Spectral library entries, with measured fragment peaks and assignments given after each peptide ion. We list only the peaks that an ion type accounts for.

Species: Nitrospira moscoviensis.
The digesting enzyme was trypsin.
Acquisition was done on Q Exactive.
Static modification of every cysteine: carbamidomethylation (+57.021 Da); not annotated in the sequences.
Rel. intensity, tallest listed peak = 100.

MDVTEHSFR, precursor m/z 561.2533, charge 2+
Masse 84.045 Int. 12 "Imm-E-H2O" / Masse 102.055 Int. 9 "Imm-E" / Masse 104.053 Int. 87 "Imm-M" / Masse 110.071 Int. 54 "Imm-H" / Masse 112.087 Int. 9 "Imm-R-NH3" / Masse 120.081 Int. 19 "Imm-F" / Masse 158.092 Int. 9 "y1-NH3" / Masse 173.128 Int. 21 "VT-CO internal" / Masse 175.118 Int. 65 "y1" / Masse 183.113 Int. 11 "VT-H2O internal"
Masse 187.106 Int. 23 "DV-CO internal" / Masse 201.122 Int. 24 "VT internal" / Masse 207.112 Int. 31 "SF-CO internal" / Masse 215.101 Int. 8 "DV internal" / Masse 219.079 Int. 26 "a2" / Masse 235.106 Int. 10 "SF internal" / Masse 247.073 Int. 100 "b2" / Masse 273.641 Int. 20 "y4++" / Masse 329.157 Int. 13 "y5-H2O++" / Masse 346.141 Int. 9 "b3"
Masse 388.688 Int. 35 "y6++" / Masse 409.220 Int. 25 "y3" / Masse 438.217 Int. 12 "y7++" / Masse 546.276 Int. 64 "y4" / Masse 675.318 Int. 44 "y5" / Masse 758.358 Int. 8 "y6-H2O" / Masse 759.344 Int. 10 "y6-NH3" / Masse 776.366 Int. 75 "y6" / Masse 875.429 Int. 33 "y7" / Masse 990.464 Int. 28 "y8"
Assignment confidence: 0.99

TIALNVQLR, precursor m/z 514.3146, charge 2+
Masse 72.081 Int. 6 "Imm-V" / Masse 74.060 Int. 5 "a1" / Masse 84.044 Int. 3 "Imm-Q-NH3" / Masse 86.097 Int. 44 "Imm-L/I" / Masse 87.056 Int. 3 "Imm-N" / Masse 101.071 Int. 11 "Imm-Q" / Masse 112.087 Int. 1 "Imm-R-NH3" / Masse 157.133 Int. 6 "IA-CO internal" / Masse 175.118 Int. 14 "y1" / Masse 185.127 Int. 4 "IA internal"
Masse 186.123 Int. 1 "NV-CO internal" / Masse 187.143 Int. 100 "a2" / Masse 214.118 Int. 1 "NV internal" / Masse 215.138 Int. 23 "b2" / Masse 228.133 Int. 3 "LN internal" / Masse 271.175 Int. 2 "y2-NH3" / Masse 286.174 Int. 8 "b3" / Masse 288.202 Int. 3 "y2" / Masse 299.170 Int. 4 "ALN internal" / Masse 342.175 Int. 2 "NVQ internal"
Masse 399.234 Int. 2 "y3-NH3" / Masse 416.260 Int. 3 "y3" / Masse 612.343 Int. 2 "y5-NH3" / Masse 629.369 Int. 13 "y5" / Masse 742.452 Int. 10 "y6" / Masse 796.458 Int. 1 "y7-NH3" / Masse 813.489 Int. 40 "y7"
Assignment confidence: 0.99

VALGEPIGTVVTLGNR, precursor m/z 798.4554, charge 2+
Masse 143.117 Int. 21 "a2" / Masse 157.132 Int. 6 "AL-CO internal" / Masse 171.112 Int. 39 "b2" / Masse 175.118 Int. 17 "y1" / Masse 183.148 Int. 24 "PI-CO internal" / Masse 185.127 Int. 9 "AL internal" / Masse 187.071 Int. 9 "GE internal" / Masse 187.143 Int. 49 "TL-CO internal" / Masse 211.143 Int. 8 "PI internal" / Masse 215.138 Int. 31 "TL internal"
Masse 240.133 Int. 4 "GTV-H2O internal" / Masse 242.149 Int. 6 "ALG internal" / Masse 258.144 Int. 6 "GTV internal" / Masse 268.165 Int. 5 "PIG internal" / Masse 284.196 Int. 5 "b3" / Masse 300.153 Int. 12 "LGE internal" / Masse 341.216 Int. 4 "b4" / Masse 346.181 Int. 7 "y3" / Masse 369.213 Int. 4 "PIGT internal" / Masse 371.190 Int. 9 "ALGE internal"
Masse 442.265 Int. 4 "a5" / Masse 459.266 Int. 4 "y4" / Masse 470.260 Int. 4 "b5" / Masse 560.310 Int. 14 "y5" / Masse 563.828 Int. 8 "y11++" / Masse 659.381 Int. 13 "y6" / Masse 758.445 Int. 9 "y7" / Masse 859.494 Int. 7 "y8" / Masse 898.507 Int. 5 "y9-H2O" / Masse 916.515 Int. 43 "y9"
Masse 1029.595 Int. 8 "y10" / Masse 1108.641 Int. 5 "y11-H2O" / Masse 1109.640 Int. 5 "y11-H2O isotope" / Masse 1126.651 Int. 100 "y11" / Masse 1312.716 Int. 15 "y13"
Assignment confidence: 0.99

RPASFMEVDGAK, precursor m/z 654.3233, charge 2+
Masse 112.087 Int. 19 "Imm-R-NH3" / Masse 120.081 Int. 28 "Imm-F" / Masse 129.102 Int. 100 "y1-H2O" / Masse 130.085 Int. 64 "y1-NH3" / Masse 147.112 Int. 89 "y1" / Masse 218.149 Int. 18 "y2" / Masse 275.170 Int. 75 "y3" / Masse 390.193 Int. 16 "y4" / Masse 559.289 Int. 21 "b5" / Masse 645.813 Int. 20 "precursor-NH3++"
Masse 819.375 Int. 33 "b7" / Masse 1033.458 Int. 41 "b9" / Masse 1133.515 Int. 28 "y11-H2O"
Assignment confidence: 0.99

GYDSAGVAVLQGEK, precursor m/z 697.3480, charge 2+
Masse 101.071 Int. 9 "Imm-Q" / Masse 129.102 Int. 19 "y1-H2O" / Masse 130.087 Int. 8 "y1-NH3" / Masse 136.075 Int. 100 "Imm-Y" / Masse 143.118 Int. 8 "VA-CO internal" / Masse 147.112 Int. 21 "y1" / Masse 171.112 Int. 9 "VA internal" / Masse 185.056 Int. 5 "DS-H2O internal" / Masse 186.087 Int. 6 "QG internal" / Masse 193.096 Int. 82 "a2"
Masse 203.065 Int. 11 "DS internal" / Masse 216.098 Int. 5 "SAG internal" / Masse 221.091 Int. 27 "b2" / Masse 228.135 Int. 8 "AGV internal" / Masse 242.150 Int. 7 "LQ internal" / Masse 279.098 Int. 6 "YD internal" / Masse 299.171 Int. 5 "LQG internal" / Masse 318.108 Int. 7 "b3-H2O" / Masse 327.203 Int. 7 "GVAV internal" / Masse 331.126 Int. 9 "DSAG internal"
Masse 333.177 Int. 19 "y3" / Masse 336.116 Int. 15 "b3" / Masse 443.221 Int. 9 "y4-H2O" / Masse 444.206 Int. 14 "y4-NH3" / Masse 461.234 Int. 15 "y4" / Masse 574.317 Int. 31 "y5" / Masse 673.381 Int. 15 "y6" / Masse 744.423 Int. 33 "y7" / Masse 900.508 Int. 27 "y9" / Masse 971.552 Int. 8 "y10"
Masse 1058.571 Int. 8 "y11" / Masse 1173.602 Int. 6 "y12"
Assignment confidence: 0.99